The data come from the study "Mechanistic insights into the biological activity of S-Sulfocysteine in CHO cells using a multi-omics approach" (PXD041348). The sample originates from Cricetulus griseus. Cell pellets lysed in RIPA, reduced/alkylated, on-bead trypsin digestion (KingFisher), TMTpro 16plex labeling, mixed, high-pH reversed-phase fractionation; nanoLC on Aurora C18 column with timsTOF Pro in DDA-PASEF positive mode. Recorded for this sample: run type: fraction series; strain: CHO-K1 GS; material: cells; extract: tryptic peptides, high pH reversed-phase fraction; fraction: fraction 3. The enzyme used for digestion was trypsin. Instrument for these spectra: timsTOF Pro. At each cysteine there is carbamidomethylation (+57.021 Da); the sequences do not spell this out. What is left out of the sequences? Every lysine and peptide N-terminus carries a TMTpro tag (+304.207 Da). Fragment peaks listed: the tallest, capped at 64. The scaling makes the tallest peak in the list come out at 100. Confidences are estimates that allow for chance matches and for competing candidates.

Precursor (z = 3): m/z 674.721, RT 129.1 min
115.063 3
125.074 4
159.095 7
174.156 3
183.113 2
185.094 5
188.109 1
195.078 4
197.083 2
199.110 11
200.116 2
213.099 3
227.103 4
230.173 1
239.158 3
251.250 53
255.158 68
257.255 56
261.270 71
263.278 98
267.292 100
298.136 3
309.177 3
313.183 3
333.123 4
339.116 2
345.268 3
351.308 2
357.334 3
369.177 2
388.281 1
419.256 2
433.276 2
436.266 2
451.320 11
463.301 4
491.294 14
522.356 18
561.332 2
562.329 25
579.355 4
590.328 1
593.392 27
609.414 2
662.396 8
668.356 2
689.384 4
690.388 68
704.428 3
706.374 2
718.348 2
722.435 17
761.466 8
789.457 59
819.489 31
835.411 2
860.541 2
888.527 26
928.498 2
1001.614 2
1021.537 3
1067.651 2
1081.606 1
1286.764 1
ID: WAQVVLSDPEAAK, 0.99
PTMs: only the fixed ones
Chemical formula: C80[13C]14H150N18[15N]4O26
Calculated monoisotopic mass: 2021.1443 Da
Matched intensity: 37%
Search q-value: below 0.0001
Source protein: Glucosylceramidase (Gba, G3HC47)
Protein's organism: Cricetulus griseus
Neutral mass: 2021.141 Da
What each peak is: y1 (451.320); y2 (522.356); y3 (593.392); y4 (722.435); y5 (819.489); y7 (1021.537); b1 (491.294); b2 (562.329); b3 (690.388); b4 (789.457); b5 (888.527); b6 (1001.614); y4-H2O (704.428); a1 (463.301); a3 (662.396); a4 (761.466); internal-PEAA (369.177)